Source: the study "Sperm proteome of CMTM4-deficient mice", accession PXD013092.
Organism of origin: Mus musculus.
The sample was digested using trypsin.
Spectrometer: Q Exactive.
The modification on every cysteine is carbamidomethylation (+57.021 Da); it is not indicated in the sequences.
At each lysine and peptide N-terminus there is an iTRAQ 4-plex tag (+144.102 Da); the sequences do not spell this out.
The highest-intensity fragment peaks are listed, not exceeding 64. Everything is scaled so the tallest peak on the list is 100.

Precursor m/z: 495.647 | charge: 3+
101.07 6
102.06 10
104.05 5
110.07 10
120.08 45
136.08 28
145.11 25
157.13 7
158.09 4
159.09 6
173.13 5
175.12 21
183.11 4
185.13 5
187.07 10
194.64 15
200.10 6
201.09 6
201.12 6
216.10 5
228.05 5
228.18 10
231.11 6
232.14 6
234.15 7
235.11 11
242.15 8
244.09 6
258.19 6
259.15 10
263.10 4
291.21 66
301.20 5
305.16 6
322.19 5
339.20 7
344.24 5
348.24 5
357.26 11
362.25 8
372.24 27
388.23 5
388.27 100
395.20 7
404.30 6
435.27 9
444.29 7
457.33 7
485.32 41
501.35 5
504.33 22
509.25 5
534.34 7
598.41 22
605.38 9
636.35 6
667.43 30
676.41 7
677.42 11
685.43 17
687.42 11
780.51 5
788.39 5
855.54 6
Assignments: 388.27 is y2; 291.21 is y1; 485.32 is b3; 667.43 is b5-H2O; 372.24 is b2; 145.11 is intact tag; 598.41 is b4; 685.43 is b5; 194.64 is y2^2+; 687.42 is y5; 102.06 is imm(E); 187.07 is internal GE; 259.15 is b1; 457.33 is a3; 201.12 is internal LS; 855.54 is b7; 501.35 is y3; 780.51 is b6-H2O; 344.24 is a2; 173.13 is internal LS-CO; 183.11 is internal LS-H2O
Top hit: NILLSIGELPK (99%)
Molecular formula: C63[13C]6H121N15[15N]2O18
Matched intensity: 53%
Bond coverage: 10 of 10
From protein: Microsomal triglyceride transfer protein large subunit (Mttp, O08601)
Residues: 558-568
Observed mass: 1483.919 Da